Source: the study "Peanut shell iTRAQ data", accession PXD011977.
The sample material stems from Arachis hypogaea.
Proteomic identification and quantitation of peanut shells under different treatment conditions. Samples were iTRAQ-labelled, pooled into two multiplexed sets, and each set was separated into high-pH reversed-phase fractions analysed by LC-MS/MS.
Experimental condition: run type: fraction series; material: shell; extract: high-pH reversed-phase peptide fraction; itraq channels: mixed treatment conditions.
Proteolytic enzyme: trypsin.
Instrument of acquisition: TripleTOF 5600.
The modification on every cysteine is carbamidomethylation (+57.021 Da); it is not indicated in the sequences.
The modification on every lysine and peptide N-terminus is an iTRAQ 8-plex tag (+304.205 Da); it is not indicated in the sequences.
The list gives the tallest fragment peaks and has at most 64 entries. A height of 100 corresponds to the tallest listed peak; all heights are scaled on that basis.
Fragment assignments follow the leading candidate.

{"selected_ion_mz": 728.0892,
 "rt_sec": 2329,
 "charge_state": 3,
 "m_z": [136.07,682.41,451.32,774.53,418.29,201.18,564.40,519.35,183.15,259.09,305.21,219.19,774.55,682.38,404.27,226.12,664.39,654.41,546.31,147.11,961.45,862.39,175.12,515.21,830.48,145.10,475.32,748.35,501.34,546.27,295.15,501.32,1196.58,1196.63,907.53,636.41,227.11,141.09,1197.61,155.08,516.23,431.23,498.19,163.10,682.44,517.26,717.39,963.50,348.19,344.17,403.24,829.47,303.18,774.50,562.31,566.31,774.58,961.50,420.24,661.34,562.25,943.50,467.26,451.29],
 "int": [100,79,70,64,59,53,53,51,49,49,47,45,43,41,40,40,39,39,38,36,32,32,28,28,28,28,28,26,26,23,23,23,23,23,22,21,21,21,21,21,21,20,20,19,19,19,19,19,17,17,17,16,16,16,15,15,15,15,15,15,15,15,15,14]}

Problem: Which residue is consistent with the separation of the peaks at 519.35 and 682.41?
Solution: The step is 163.06; tyrosine (Y) has residue mass 163.06 and matches it.

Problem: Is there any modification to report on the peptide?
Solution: No modification to report.

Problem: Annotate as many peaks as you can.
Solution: imm(Y) 136.07; b3 682.41; y1 451.32; y4 774.53; b1 418.29; y2 564.40; b2 519.35; tag ion 305.21; b3-H2O 664.39; a3 654.41; internal PQSSD 515.21; b2-H2O 501.34; b5 907.53

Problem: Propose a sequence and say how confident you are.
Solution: {"ITYPQSSDVIPLLK": "99%"}

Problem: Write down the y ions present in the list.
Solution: y1, y2 and y4.

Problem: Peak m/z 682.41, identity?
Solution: m/z 682.41 = b3; the first 3 residues (ITY), charge 1+.

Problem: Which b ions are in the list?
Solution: b1, b2, b3 and b5.